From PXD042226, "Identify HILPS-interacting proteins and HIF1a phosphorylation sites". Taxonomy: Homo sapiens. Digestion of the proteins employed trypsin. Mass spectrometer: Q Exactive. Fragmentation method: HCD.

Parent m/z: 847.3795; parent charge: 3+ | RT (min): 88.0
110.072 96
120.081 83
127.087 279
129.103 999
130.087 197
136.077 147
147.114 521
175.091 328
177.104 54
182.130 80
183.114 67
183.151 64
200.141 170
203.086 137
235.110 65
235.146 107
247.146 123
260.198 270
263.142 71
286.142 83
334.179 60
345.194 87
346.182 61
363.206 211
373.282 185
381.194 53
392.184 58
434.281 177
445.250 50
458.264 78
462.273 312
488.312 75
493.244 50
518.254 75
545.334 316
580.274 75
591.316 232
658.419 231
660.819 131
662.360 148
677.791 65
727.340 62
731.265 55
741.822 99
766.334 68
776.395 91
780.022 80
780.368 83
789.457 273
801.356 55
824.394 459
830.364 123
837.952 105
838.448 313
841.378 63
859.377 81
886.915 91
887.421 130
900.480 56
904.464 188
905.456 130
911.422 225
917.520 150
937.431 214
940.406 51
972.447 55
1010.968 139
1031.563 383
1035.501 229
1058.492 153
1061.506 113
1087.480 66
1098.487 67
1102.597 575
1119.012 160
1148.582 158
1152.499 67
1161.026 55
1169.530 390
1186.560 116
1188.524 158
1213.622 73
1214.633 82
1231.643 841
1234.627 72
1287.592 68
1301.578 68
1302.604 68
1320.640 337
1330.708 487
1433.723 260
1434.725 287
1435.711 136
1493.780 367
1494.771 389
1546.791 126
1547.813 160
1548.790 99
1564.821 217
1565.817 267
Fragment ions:
ion	m/z
y5	493.244
y6 +S	580.274
y7 +F	727.340
y8 +P	824.394
y9 +S	911.422
y10 +F	1058.492
y11 +Q	1186.560
y14++ +AHD[+21.9819]	766.334
y15++ +Q	830.364
y16++ +L	886.915
y17++ +T	937.431
y18++ +F	1010.968
y19++ +T	1061.506
y20++ +D	1119.012
y21++ +T	1169.530
y21+++	780.022
b2 +AM	203.086
b12++	677.791
b13++ +Q	741.822
y21-NH3++	1161.026
a2	175.091
prec-H2O+++	841.378
imm H	110.072
imm F	120.081
y16++ M+1	887.421
Putative IDs:
1) AMTDTFTLQAHDQFSPFSSSSGR with a sodium ion in place of a proton (+21.982 Da); the site is not settled (90%)
Protein match: Methylcrotonoyl-CoA carboxylase subunit alpha, mitochondrial (MCCC1, Q96RQ3)
Measured neutral mass: 2539.117 Da